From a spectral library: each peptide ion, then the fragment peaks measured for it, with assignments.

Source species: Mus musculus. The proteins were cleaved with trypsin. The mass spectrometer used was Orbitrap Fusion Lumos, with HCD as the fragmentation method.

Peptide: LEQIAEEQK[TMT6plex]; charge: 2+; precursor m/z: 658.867
178.205, 4
185.128, 4 (int IA)
196.144, 7
197.128, 8
201.087, 6 (int AE)
214.155, 14 (int QI-CO)
215.139, 21 (a2)
224.139, 3
230.170, 24 (intact tag)
240.098, 13 (int EQ-H2O)
242.150, 5 (int QI)
243.134, 30 (b2)
258.109, 12 (int EQ)
260.161, 3
296.161, 3 (int IAE-H2O)
314.171, 3 (int IAE)
325.187, 3
330.130, 3 (int AEE)
336.155, 3
343.198, 3 (a3)
353.182, 7 (b3-H2O)
371.193, 40 (b3)
376.276, 35 (y1)
424.219, 3
442.230, 3 (int EQIA)
486.324, 4 (y2-H2O)
487.308, 9 (y2-NH3)
504.335, 36 (y2)
528.798, 5 (y7-H2O++)
615.366, 9 (y3-H2O)
633.377, 40 (y3)
744.409, 10 (y4-H2O)
762.420, 48 (y4)
797.435, 3
815.446, 5 (y5-H2O)
816.430, 3 (y5-NH3)
833.456, 100 (y5)
946.540, 27 (y6)
1057.572, 5 (y7-NH3)
1074.599, 5 (y7)
Certainty: secure, 99%

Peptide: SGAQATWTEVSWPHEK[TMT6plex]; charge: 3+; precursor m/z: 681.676
132.081, 3
145.061, 18 (b2)
159.092, 23 (immonium W)
171.076, 8
178.203, 12
183.076, 5
198.087, 3 (b3-H2O)
200.103, 12 (int AQ)
216.098, 15 (b3)
230.170, 11 (intact tag)
231.098, 10 (int TE)
233.124, 9
235.119, 9 (int PH)
242.114, 3
257.125, 4 (int GAQ)
260.139, 6 (int TW-CO)
270.124, 5 (int TW-H2O)
283.140, 3
288.134, 9 (int TW)
321.692, 16 (y3++)
326.685, 4
327.130, 4 (b4-NH3)
344.157, 5 (b4)
370.173, 4
370.219, 16 (y4++)
376.276, 26 (y1)
399.167, 4
505.318, 33 (y2)
637.354, 5
642.377, 24 (y3)
671.855, 4
739.429, 100 (y4)
741.298, 3
925.508, 8 (y5)
1012.540, 17 (y6)
1111.608, 5 (y7)
1112.612, 5 (y7 M+1)
1240.650, 3 (y8)
1241.653, 4 (y8 M+1)
1342.702, 4
Certainty: secure, 99%